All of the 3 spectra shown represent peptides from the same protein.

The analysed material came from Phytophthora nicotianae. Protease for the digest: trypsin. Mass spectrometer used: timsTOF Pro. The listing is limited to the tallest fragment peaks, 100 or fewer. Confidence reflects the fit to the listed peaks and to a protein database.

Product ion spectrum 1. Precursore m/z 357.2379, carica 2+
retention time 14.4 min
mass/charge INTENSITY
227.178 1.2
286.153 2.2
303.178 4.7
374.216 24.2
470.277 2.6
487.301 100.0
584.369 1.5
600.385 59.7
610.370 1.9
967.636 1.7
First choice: ILLAAGR, 99%
Ions assigned: {"303.178": "y3", "374.216": "y4", "487.301": "y5", "600.385": "y6", "227.178": "b2", "286.153": "y3-NH3", "470.277": "y5-NH3"}

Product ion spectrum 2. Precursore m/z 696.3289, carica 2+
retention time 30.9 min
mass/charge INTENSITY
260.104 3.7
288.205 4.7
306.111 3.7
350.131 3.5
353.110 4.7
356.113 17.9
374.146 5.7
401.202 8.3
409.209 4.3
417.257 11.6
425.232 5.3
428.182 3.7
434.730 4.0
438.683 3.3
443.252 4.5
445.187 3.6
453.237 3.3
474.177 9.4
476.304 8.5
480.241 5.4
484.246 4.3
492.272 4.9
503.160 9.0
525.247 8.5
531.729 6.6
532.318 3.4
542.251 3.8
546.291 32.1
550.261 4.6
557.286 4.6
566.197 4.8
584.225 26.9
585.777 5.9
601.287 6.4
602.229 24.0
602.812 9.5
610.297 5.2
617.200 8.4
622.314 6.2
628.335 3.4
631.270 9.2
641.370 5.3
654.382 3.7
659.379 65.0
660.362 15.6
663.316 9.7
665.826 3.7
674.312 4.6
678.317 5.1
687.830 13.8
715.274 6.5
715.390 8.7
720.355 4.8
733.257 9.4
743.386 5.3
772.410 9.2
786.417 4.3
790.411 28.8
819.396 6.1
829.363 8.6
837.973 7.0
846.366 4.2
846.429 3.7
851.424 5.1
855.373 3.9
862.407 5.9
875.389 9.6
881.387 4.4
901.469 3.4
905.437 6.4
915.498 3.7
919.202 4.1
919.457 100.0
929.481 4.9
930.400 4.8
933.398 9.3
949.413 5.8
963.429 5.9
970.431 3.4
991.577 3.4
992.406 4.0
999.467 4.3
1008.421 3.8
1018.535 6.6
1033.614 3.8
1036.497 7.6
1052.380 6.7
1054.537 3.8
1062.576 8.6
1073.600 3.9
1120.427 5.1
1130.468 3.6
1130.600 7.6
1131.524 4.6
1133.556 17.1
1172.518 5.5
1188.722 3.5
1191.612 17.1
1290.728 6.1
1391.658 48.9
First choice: EEDVEMLEELR, 99%
Ions assigned: {"288.205": "y2", "546.291": "y4", "659.379": "y5", "790.411": "y6", "919.457": "y7", "1018.535": "y8", "1133.556": "y9", "602.229": "b5", "733.257": "b6", "846.366": "b7", "641.370": "y5-H2O", "772.410": "y6-H2O", "356.113": "b3-H2O", "584.225": "b5-H2O", "715.274": "b6-H2O"}

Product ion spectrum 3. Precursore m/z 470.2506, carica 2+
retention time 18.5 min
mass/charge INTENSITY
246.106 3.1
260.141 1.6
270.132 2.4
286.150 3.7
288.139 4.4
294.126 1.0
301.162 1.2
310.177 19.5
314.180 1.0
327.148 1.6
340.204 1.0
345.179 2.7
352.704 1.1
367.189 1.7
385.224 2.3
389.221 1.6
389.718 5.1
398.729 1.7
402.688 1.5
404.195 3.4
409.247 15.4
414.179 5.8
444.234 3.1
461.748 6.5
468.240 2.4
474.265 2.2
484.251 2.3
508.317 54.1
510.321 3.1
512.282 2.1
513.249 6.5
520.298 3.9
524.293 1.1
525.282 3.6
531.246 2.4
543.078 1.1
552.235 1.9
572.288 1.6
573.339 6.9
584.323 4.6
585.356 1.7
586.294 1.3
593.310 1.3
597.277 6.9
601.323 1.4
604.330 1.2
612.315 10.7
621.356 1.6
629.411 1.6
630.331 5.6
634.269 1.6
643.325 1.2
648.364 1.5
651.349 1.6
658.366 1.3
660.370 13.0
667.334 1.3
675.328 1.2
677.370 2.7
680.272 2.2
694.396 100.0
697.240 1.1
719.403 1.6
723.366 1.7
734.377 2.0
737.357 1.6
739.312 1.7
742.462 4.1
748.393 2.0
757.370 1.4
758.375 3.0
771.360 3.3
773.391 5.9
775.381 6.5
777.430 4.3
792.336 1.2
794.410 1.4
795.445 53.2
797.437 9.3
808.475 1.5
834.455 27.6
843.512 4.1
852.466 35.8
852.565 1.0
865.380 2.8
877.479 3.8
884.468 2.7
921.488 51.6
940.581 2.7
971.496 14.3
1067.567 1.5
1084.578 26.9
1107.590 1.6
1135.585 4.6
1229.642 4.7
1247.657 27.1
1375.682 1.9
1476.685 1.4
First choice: SGTWVVYK, 99%
Ions assigned: {"310.177": "y2", "409.247": "y3", "508.317": "y4", "694.396": "y5", "795.445": "y6", "852.466": "y7", "246.106": "b3", "630.331": "b6", "677.370": "y5-NH3", "777.430": "y6-H2O", "389.221": "y6-H2O^2+", "389.718": "y6-NH3^2+", "834.455": "y7-H2O", "414.179": "b4-H2O", "513.249": "b5-H2O", "612.315": "b6-H2O", "775.381": "b7-H2O", "461.748": "prec-NH3^2+", "385.224": "internal-WVV"}
Likely co-fragmented peptide: YYLSSHSVELGR (3+, m/z 470.91): y5 573.339, y6 660.370, y8 884.468, y9 971.496, y10 1084.578

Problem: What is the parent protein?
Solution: Sulfite oxidase (L914_19414, W2FU31).

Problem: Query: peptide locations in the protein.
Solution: SGTWVVYK (95-102), ILLAAGR (121-127), EEDVEMLEELR (158-168).

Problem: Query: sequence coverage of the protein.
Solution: 26 of its 587 residues (4%).